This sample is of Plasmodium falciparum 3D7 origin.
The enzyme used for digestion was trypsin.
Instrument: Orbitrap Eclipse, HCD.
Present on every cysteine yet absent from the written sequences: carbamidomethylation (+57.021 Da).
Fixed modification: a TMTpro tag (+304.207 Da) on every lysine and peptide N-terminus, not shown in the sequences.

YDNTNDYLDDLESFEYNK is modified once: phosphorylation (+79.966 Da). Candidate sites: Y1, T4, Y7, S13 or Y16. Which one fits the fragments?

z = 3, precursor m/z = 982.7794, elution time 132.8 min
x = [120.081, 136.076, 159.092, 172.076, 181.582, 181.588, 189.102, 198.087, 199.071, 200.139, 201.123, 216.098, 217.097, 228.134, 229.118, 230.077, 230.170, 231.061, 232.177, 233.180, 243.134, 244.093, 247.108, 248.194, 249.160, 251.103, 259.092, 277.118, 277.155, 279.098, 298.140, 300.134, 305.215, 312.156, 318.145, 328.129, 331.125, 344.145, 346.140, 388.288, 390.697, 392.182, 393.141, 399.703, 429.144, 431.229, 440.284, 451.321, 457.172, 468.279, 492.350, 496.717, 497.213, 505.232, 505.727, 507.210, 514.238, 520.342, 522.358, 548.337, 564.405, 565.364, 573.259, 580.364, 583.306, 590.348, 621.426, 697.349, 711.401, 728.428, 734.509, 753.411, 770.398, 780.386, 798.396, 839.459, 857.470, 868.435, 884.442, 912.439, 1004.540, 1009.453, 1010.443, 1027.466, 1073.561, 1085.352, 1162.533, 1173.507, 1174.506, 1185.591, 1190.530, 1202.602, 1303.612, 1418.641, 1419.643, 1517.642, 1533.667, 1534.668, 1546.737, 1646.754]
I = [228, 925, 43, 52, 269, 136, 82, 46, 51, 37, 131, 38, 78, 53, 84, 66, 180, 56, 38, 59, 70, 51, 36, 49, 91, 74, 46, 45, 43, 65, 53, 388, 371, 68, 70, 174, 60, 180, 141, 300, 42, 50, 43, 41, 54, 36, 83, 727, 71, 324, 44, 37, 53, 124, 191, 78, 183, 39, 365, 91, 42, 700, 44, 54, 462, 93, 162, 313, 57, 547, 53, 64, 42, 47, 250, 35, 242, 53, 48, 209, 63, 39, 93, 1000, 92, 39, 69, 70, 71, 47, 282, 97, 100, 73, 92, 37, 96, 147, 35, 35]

The modification resides on S13; written in full, YDNTNDYLDDLES[+79.9663]FEYNK. Supporting ion data: y3 at 728.428, y4 at 857.470 and y5 at 1004.540. Fit: S13, not Y16. Ion(s) b7 at 1190.530, b8 at 1303.612 and b10 at 1533.667: match for S13, no match for Y7. S13, not T4, is consistent with b4 at 798.396, b6 at 1027.466 and b7 at 1190.530.

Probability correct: 0.99
Peak identities:
y1	451.321
y2	565.364
y3	728.428
y4	857.470
y5	1004.540
b1	468.279
b2	583.306
b3	697.349
b4	798.396
b5	912.439
b6	1027.466
b7	1190.530
b8	1303.612
b9	1418.641
b10	1533.667
b11	1646.754
y2-NH3	548.337
y3-NH3	711.401
y4-H2O	839.459
y6-H3PO4	1073.561
y7-H3PO4	1202.602
b4-H2O	780.386
b6-H2O	1009.453
b6-NH3	1010.443
b7-NH3	1173.507
a1	440.284
a4	770.398
a5	884.442
a7	1162.533
NT-H2O internal	198.087
LD-CO internal	201.123
NT internal	216.098
LD internal	229.118
DN internal	230.077
DD internal	231.061
LE internal	243.134
YL-CO internal	249.160
DY-CO internal	251.103
FE internal	277.118
YL internal	277.155
DY internal	279.098
DNT internal	331.125
LDD internal	344.145
DYL internal	392.182
NDY internal	393.141
DYLD internal	507.210
imm F	120.081
imm Y	136.076
cleaved tag	305.215
b7-NH3 isotope	1174.506
b9 isotope	1419.643
b10 isotope	1534.668